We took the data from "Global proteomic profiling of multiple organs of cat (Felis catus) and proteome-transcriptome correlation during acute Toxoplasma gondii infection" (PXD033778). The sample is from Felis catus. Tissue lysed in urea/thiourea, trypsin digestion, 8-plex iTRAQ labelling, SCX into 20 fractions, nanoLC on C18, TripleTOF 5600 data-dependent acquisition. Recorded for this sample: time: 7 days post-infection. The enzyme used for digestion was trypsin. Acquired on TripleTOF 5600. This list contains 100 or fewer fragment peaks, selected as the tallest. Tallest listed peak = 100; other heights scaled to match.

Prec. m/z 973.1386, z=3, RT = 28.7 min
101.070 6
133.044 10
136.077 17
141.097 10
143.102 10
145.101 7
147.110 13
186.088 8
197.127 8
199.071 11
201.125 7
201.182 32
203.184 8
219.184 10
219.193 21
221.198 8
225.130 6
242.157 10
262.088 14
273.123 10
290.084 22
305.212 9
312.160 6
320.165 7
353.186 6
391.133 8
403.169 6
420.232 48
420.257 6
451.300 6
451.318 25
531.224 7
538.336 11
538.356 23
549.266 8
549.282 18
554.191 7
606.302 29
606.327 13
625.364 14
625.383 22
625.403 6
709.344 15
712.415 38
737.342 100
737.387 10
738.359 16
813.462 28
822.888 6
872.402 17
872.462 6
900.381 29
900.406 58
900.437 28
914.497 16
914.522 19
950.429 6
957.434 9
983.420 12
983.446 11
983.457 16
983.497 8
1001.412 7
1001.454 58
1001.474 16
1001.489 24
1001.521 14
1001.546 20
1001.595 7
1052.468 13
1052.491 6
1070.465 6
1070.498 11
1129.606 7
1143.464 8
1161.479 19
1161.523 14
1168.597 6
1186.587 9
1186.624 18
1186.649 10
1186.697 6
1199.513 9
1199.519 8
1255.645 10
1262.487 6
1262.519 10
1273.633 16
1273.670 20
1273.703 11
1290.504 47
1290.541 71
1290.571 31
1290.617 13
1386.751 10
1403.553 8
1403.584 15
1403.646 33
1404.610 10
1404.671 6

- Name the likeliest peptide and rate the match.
  * [iTRAQ8plex]-DEGMYTC[Carbamidomethyl]ELQLSGQSTTSSSK[iTRAQ8plex] (prob. 99%)

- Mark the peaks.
  101.07 = immonium Q | 133.04 = immonium C(cam) | 136.08 = immonium Y | 186.09 = internal-GQ | 201.13 = internal-LS | 262.09 = internal-TC[Carbamidomethyl] | 305.21 = intact tag | 420.23 = b1 | 451.32 = y1 | 531.22 = internal-C[Carbamidomethyl]ELQ | 538.36 = y2 | 549.28 = b2 | 554.19 = internal-YTC[Carbamidomethyl]E | 606.30 = b3 | 625.38 = y3 | 712.42 = y4 | 737.34 = b4 | 813.46 = y5 | 900.41 = b5 | 914.52 = y6 | 983.45 = b6-H2O | 1001.45 = b6 | 1001.55 = y7 | 1129.61 = y8 | 1143.46 = b7-H2O | 1161.48 = b7 | 1168.60 = y9-H2O | 1186.62 = y9 | 1255.65 = y10-H2O | 1273.67 = y10 | 1290.54 = b8 | 1386.75 = y11

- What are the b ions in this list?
  b1, b2, b3, b4, b5, b6, b7 and b8.

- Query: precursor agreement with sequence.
  The m/z calculates to 973.1387, so the error is -0.1 ppm.